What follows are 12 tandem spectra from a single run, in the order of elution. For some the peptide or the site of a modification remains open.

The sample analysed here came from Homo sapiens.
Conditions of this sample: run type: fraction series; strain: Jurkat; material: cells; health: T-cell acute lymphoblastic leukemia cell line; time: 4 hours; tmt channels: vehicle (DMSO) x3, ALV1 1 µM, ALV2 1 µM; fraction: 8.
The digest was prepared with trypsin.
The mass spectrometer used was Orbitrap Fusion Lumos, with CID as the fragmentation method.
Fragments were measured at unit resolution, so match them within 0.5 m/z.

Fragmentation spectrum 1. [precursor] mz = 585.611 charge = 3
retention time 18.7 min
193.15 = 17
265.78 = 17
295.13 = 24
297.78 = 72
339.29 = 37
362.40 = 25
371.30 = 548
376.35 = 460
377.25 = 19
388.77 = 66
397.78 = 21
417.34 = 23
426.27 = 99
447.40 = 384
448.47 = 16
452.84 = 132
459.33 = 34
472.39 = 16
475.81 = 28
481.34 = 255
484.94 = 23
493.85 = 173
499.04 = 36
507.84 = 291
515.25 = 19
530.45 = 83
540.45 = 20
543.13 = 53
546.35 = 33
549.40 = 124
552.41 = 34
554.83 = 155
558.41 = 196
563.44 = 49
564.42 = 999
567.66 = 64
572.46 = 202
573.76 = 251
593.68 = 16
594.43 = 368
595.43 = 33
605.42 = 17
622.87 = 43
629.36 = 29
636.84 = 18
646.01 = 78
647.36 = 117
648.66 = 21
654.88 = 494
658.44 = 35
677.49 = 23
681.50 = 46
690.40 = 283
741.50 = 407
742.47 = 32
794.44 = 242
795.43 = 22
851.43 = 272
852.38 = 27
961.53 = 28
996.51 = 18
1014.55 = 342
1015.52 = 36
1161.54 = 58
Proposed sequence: (+229.16)-DNSTM(+15.99)GYMM(+31.99)AK(+229.16)
P(correct): 60%
Lower-ranked matches: (+229.16)-DNSTM(+15.99)GYM(+31.99)MAK(+229.16) (30%)
Localization is not certain.
Fragment ions, assuming the first:
- y(4)²⁺, 371.30
- y(1), 376.35
- y(1)+i, 377.25
- b(5)-H2O²⁺, 388.77
- b(5)²⁺, 397.78
- b(6)-H2O²⁺, 417.34
- b(6)²⁺, 426.27
- y(2), 447.40
- y(2)+i, 448.47
- y(5)²⁺, 452.84
- b(2), 459.33
- y(6)²⁺, 481.34
- b(7)²⁺, 507.84
- b(3), 546.35
- y(7)²⁺, 554.83
- b(8)-H2O²⁺, 564.42
- b(4)-H2O, 629.36
- b(9)-H2O²⁺, 646.01
- b(4), 647.36
- b(9)²⁺, 654.88
- b(10)-H2O²⁺, 681.50
- b(10)²⁺, 690.40
- y(4), 741.50
- y(4)+i, 742.47
- b(5), 794.44
- b(5)+i, 795.43
- b(6), 851.43
- b(6)+i, 852.38
- y(6), 961.53
- b(7), 1014.55
- b(7)+i, 1015.52

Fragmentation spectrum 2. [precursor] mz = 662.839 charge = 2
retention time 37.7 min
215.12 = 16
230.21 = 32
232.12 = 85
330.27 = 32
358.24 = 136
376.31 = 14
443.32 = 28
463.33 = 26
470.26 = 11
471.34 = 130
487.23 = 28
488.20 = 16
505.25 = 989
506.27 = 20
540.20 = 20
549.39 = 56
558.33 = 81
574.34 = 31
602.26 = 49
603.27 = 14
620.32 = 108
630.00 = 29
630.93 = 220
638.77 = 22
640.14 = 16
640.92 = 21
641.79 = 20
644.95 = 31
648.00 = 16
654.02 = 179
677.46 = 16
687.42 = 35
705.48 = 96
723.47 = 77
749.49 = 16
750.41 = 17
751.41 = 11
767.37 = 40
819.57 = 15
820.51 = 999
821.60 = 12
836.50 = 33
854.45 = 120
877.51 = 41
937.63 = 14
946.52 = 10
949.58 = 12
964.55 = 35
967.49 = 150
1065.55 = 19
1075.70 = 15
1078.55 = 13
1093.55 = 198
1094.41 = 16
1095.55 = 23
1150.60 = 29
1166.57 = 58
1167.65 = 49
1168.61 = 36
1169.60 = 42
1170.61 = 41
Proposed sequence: (+229.16)-QISFN(+0.98)GSEGR
P(correct): 99%
Fragment ions:
- y(2), 232.12
- a(1), 330.27
- b(1), 358.24
- a(2), 443.32
- b(2), 471.34
- y(5)-H2O, 487.23
- y(5), 505.25
- y(5)+i, 506.27
- b(3), 558.33
- y(6)-H2O, 602.26
- y(6), 620.32
- prec-H2O²⁺, 654.02
- b(4)-H2O, 687.42
- b(4), 705.48
- y(7), 767.37
- b(5), 820.51
- b(5)+i, 821.60
- y(8)-H2O, 836.50
- y(8), 854.45
- b(6), 877.51
- b(7)-H2O, 946.52
- b(7), 964.55
- y(9), 967.49
- b(8), 1093.55
- b(8)+i, 1094.41
- b(9), 1150.60

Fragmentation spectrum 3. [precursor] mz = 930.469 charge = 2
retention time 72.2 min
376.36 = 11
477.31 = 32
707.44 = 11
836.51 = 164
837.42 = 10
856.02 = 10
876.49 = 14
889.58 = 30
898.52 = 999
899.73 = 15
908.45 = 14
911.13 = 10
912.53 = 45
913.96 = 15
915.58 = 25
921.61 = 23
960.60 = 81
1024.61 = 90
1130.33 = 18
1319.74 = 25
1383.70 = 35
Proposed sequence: (+229.16)-SC(+57.02)PFDGM(+15.99)ITETK(+229.16)
P(correct): 90%
Fragment ions:
- y(1), 376.36
- y(4), 707.44
- b(5), 836.51
- b(5)+i, 837.42
- prec-H2O²⁺, 921.61
- y(7), 1024.61

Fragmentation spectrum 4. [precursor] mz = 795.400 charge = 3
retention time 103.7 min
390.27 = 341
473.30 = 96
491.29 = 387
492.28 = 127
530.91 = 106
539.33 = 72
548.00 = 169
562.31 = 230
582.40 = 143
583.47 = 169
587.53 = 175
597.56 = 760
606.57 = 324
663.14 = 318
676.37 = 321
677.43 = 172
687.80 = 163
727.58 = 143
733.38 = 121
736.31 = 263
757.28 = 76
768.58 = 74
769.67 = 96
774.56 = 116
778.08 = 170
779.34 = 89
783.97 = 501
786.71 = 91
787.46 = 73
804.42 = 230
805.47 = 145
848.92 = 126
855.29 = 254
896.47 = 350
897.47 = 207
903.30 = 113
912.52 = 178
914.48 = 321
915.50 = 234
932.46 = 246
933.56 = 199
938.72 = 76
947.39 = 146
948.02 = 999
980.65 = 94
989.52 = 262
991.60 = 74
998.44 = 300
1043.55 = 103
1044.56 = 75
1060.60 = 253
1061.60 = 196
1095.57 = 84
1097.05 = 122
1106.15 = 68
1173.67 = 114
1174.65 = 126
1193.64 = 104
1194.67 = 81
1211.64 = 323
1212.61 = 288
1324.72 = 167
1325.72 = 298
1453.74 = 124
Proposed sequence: (+229.16)-LS(+79.97)PGSYPTVIQQQNATSQR
P(correct): 90%
Fragment ions:
- y(3), 390.27
- y(4)-H2O, 473.30
- y(4), 491.29
- y(9)²⁺, 530.91
- y(5), 562.31
- y(10)²⁺, 587.53
- b(9)-H2O²⁺, 597.56
- b(9)²⁺, 606.57
- b(10)²⁺, 663.14
- y(6), 676.37
- y(6)+i, 677.43
- y(12)²⁺, 687.80
- b(5)-H2O, 733.38
- y(13)²⁺, 736.31
- y(7), 804.42
- y(7)+i, 805.47
- b(13)²⁺, 855.29
- b(6)-H2O, 896.47
- b(6)-H2O+i, 897.47
- b(6), 914.48
- y(8), 932.46
- b(15)-H2O²⁺, 938.72
- b(15)²⁺, 947.39
- b(16)²⁺, 998.44
- y(9)-NH3, 1043.55
- y(9)-NH3+i, 1044.56
- y(9), 1060.60
- y(9)+i, 1061.60
- y(10), 1173.67
- b(9)-H2O, 1193.64
- b(9)-H2O+i, 1194.67
- b(9), 1211.64
- b(9)+i, 1212.61
- b(10), 1324.72
- y(13)-NH3, 1453.74

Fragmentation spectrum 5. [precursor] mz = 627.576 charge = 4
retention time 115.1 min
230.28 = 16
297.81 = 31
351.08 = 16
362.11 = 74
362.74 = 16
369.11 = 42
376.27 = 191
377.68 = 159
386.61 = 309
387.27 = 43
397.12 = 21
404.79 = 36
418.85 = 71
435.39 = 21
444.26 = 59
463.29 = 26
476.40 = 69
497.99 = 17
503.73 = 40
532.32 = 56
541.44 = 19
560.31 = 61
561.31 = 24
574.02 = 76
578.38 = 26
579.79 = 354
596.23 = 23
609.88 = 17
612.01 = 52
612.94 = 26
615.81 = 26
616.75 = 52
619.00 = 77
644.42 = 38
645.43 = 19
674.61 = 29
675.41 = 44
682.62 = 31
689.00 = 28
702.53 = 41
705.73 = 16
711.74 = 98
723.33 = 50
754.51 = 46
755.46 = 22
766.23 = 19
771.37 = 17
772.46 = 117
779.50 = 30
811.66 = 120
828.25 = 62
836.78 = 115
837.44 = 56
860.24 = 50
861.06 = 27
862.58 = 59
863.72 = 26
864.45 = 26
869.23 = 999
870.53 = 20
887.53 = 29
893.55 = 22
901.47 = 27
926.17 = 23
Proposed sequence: not identified

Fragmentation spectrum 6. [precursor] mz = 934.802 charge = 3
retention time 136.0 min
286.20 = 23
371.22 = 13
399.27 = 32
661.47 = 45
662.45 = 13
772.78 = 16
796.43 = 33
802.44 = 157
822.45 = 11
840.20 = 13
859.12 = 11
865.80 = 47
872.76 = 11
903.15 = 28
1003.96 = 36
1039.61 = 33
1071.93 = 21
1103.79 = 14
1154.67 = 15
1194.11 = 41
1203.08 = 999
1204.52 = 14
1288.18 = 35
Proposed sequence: DLGLPTEAYISVEEVHDDGTPTSK(+229.16)
P(correct): 90%
Fragment ions:
- b(3), 286.20
- b(4), 399.27
- y(4), 661.47
- y(4)+i, 662.45
- y(20)³⁺ or y(6)-NH3, 802.44
- y(14)²⁺, 865.80
- y(16)²⁺, 1003.96
- b(20)²⁺, 1071.93
- y(20)²⁺, 1203.08

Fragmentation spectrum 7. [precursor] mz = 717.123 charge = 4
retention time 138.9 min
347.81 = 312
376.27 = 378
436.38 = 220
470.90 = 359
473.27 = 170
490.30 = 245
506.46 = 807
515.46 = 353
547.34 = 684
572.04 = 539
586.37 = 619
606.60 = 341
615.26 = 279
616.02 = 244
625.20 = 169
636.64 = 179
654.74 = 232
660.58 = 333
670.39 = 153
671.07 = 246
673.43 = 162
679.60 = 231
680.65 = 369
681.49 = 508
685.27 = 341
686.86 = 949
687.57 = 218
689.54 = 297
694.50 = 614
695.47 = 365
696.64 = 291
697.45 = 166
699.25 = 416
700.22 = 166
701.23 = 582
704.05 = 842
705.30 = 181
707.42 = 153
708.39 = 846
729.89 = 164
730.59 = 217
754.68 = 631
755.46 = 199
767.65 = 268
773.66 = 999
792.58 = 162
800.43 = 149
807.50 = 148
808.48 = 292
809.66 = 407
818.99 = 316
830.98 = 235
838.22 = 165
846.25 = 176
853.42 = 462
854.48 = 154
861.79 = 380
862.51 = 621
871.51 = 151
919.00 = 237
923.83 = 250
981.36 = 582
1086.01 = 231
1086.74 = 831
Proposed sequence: (+229.16)-HYDLLSALSQTSYHDPIM(+15.99)GNK(+229.16) isolated at M+1
P(correct): 99%
Fragment ions:
- y(1), 376.27
- b(5)²⁺, 436.38
- y(2)-NH3, 473.27
- y(2), 490.30
- b(7)²⁺, 515.46
- y(3), 547.34
- b(8)²⁺, 572.04
- b(9)²⁺, 615.26
- y(15)³⁺, 636.64
- y(9)²⁺, 660.58
- b(10)-H2O²⁺, 670.39
- b(10)²⁺, 679.60
- b(16)³⁺, 686.86
- y(4), 694.50
- y(4)+i, 695.47
- y(10)²⁺, 704.05
- b(11)²⁺, 729.89
- y(11)²⁺, 754.68
- b(12)²⁺ or b(18)³⁺, 773.66
- b(19)³⁺, 792.58
- y(5), 807.50
- y(13)²⁺, 861.79
- b(5), 871.51
- b(14)²⁺, 923.83
- b(15)²⁺, 981.36
- b(17)²⁺, 1086.01

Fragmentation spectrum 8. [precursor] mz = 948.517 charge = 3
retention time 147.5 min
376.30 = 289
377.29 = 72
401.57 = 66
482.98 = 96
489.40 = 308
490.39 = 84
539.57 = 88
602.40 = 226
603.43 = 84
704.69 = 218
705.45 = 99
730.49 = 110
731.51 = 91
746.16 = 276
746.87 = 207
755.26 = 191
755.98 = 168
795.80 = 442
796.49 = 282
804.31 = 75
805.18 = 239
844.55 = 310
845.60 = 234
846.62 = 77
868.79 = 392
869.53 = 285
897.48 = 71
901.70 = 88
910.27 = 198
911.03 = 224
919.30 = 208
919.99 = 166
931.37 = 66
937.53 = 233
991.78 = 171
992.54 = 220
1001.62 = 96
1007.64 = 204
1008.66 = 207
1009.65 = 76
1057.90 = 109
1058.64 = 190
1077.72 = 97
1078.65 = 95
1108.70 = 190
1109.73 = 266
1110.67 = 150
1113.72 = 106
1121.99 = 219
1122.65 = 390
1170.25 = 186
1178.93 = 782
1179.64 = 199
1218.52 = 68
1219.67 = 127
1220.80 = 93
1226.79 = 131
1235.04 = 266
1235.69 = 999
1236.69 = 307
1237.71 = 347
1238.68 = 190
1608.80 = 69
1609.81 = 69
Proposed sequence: (+229.16)-IASHYYITNDTVQTYNQLLK(+229.16)
P(correct): 99%
Fragment ions:
- y(1), 376.30
- y(1)+i, 377.29
- b(5)²⁺, 401.57
- b(6)²⁺, 482.98
- y(2), 489.40
- y(2)+i, 490.39
- b(7)²⁺, 539.57
- y(3), 602.40
- y(3)+i, 603.43
- b(10)²⁺, 704.69
- y(4), 730.49
- b(11)²⁺, 755.26
- b(12)²⁺, 804.31
- y(5), 844.55
- b(13)²⁺, 868.79
- b(14)²⁺, 919.30
- y(6), 1007.64
- b(16)²⁺, 1057.90
- b(7), 1077.72
- y(7), 1108.70
- b(17)²⁺, 1121.99
- y(8)-NH3, 1219.67
- y(8)-NH3+i, 1220.80
- b(19)²⁺, 1235.04
- y(8), 1236.69

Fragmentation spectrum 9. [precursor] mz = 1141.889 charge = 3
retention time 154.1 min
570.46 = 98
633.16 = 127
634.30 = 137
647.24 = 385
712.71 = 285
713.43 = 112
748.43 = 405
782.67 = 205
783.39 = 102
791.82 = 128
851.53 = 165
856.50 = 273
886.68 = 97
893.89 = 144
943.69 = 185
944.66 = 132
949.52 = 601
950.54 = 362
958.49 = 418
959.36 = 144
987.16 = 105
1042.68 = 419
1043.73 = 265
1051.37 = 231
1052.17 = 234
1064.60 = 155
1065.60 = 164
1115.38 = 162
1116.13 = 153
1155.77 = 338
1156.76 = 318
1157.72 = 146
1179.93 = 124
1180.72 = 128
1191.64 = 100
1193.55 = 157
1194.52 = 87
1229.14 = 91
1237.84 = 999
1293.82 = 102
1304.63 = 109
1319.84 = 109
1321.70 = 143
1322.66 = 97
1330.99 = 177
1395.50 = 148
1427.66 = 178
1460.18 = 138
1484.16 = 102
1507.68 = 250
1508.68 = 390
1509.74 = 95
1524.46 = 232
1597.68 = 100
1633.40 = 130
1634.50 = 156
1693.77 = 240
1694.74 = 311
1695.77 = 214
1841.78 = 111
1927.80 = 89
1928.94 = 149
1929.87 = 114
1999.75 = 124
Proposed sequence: (+229.16)-NLLSQ(+0.98)TGVLHMASFGEGEQEDGEEEEK(+229.16) isolated at M+1
P(correct): 70%
Lower-ranked matches: (+229.16)-N(+0.98)LLSQTGVLHMASFGEGEQEDGEEEEK(+229.16) isolated at M+1 (15%)
Fragment ions, assuming the first:
- b(3), 570.46
- y(3), 634.30
- b(10)²⁺, 647.24
- b(12)²⁺, 748.43
- b(13)²⁺, 791.82
- b(14)-H2O²⁺, 856.50
- b(15)²⁺, 893.89
- y(6), 949.52
- y(6)+i, 950.54
- b(16)²⁺, 958.49
- b(17)²⁺, 987.16
- b(18)-H2O²⁺, 1042.68
- y(7), 1064.60
- y(17)²⁺, 1065.60
- y(8), 1193.55
- y(8)+i, 1194.52
- b(21)²⁺, 1237.84
- b(10), 1293.82
- y(9)-NH3, 1304.63
- y(9), 1321.70
- y(9)+i, 1322.66
- b(23)²⁺, 1330.99
- b(24)²⁺, 1395.50
- y(25)²⁺, 1484.16
- y(11), 1507.68
- b(26)²⁺, 1524.46
- y(13), 1693.77
- y(13)+i, 1694.74
- y(15), 1927.80

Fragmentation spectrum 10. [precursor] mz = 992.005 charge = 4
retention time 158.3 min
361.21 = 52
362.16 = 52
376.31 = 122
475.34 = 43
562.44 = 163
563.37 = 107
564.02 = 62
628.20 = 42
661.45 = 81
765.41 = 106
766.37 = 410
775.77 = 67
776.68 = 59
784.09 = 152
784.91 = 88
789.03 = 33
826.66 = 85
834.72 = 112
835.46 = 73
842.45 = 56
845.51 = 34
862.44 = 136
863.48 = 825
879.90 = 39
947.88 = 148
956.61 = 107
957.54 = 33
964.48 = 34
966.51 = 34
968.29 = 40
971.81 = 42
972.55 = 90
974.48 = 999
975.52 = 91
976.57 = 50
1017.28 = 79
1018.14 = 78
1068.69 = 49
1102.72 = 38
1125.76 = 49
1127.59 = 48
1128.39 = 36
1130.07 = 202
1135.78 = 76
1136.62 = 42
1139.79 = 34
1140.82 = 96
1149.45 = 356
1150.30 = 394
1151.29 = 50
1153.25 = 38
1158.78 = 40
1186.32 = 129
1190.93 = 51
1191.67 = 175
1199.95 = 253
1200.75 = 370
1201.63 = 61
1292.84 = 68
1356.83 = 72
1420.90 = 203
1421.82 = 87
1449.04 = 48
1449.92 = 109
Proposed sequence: (+229.16)-GLVEPVNVVDN(+0.98)GDGTHTVTYTPSQEGPYM(+15.99)VSVK(+229.16)
P(correct): 65%
Lower-ranked matches: other (35%)
Fragment ions:
- y(1), 376.31
- y(2), 475.34
- y(3), 562.44
- y(4), 661.45
- y(12)²⁺, 784.09
- y(13)²⁺, 834.72
- y(15)²⁺, 966.51
- b(17)²⁺, 968.29
- y(7), 1068.69
- y(8), 1125.76
- b(20)-H2O²⁺, 1140.82
- b(20)²⁺, 1149.45
- b(21)²⁺, 1199.95
- b(25)²⁺, 1420.90

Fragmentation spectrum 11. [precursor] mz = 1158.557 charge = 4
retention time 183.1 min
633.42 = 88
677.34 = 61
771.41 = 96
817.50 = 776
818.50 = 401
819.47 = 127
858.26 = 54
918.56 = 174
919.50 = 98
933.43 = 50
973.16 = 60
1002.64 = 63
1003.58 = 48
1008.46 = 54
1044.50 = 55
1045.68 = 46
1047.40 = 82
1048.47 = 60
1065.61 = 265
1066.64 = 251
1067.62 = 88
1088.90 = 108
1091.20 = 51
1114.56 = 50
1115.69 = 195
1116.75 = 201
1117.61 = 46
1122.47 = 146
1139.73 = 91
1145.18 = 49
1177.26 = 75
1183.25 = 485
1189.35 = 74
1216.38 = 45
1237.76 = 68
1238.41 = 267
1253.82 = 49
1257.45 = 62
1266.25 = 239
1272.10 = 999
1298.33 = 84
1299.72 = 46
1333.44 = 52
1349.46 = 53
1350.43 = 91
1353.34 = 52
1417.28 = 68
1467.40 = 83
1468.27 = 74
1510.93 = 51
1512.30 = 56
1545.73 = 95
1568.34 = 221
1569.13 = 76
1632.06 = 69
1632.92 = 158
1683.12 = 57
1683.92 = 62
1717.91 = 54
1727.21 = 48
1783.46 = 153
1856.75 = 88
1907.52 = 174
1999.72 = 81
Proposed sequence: (+229.16)-QAFTPIDLPC(+57.02)GSADESPAGDREC(+57.02)QTSLETSIFTPSPC(+57.02)K(+229.16) isolated at M+3
P(correct): 75%
Lower-ranked matches: (+229.16)-QAFTPIDLPC(+57.02)GSADESPAGDREC(+57.02)Q(+0.98)TSLETSIFTPSPC(+57.02)K(+229.16) isolated at M+2 (15%); other (10%)
The 1 Da shift has two readings: isotope or deamidation.
Fragment ions, assuming the first:
- y(3), 633.42
- b(4), 677.34
- y(5), 817.50
- y(5)+i, 818.50
- y(6), 918.56
- y(6)+i, 919.50
- b(7), 1002.64
- b(7)+i, 1003.58
- y(7), 1065.61
- b(8), 1115.69
- y(29)³⁺, 1139.73
- y(20)²⁺, 1272.10
- y(21)-H2O²⁺, 1298.33
- b(25)²⁺, 1467.40
- b(26)²⁺, 1510.93
- y(25)-H2O²⁺, 1512.30
- b(28)²⁺, 1632.06

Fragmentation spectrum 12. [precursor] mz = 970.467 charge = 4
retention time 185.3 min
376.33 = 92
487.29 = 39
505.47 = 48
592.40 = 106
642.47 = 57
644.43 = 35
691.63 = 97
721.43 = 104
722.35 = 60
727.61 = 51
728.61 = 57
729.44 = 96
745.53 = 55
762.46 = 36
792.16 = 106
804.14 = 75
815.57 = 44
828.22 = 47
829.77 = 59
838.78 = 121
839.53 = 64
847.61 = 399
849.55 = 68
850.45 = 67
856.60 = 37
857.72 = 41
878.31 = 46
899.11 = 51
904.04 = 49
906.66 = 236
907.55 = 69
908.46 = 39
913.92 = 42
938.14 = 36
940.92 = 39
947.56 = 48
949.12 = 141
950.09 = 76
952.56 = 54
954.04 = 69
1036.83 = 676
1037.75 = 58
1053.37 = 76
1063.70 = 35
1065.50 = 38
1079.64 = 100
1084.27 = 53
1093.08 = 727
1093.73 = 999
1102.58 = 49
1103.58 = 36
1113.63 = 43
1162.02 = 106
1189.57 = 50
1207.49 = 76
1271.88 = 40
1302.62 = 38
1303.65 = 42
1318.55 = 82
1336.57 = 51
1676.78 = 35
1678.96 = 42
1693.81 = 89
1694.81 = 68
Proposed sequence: (+229.16)-TLFHQPEEEIEDGGLFIPMEEQDNEESEK(+229.16) isolated at M+1
P(correct): 99%
Fragment ions:
- y(1), 376.33
- y(2)-H2O, 487.29
- y(2), 505.47
- y(3), 592.40
- y(4), 721.43
- y(4)+i, 722.35
- b(10)²⁺, 727.61
- b(4), 728.61
- b(11)²⁺, 792.16
- b(5)-NH3, 839.53
- y(12)²⁺, 847.61
- b(12)²⁺, 849.55
- b(5), 856.60
- y(13)²⁺, 904.04
- b(14)²⁺, 906.66
- y(6)-NH3, 947.56
- b(15)-H2O²⁺, 954.04
- b(16)²⁺, 1036.83
- y(7), 1079.64
- b(17)²⁺, 1093.08
- y(8)-H2O, 1189.57
- b(20)²⁺, 1271.88
- y(9)-H2O, 1318.55
- y(9), 1336.57
- y(12)-NH3, 1676.78
- y(12), 1693.81
- y(12)+i, 1694.81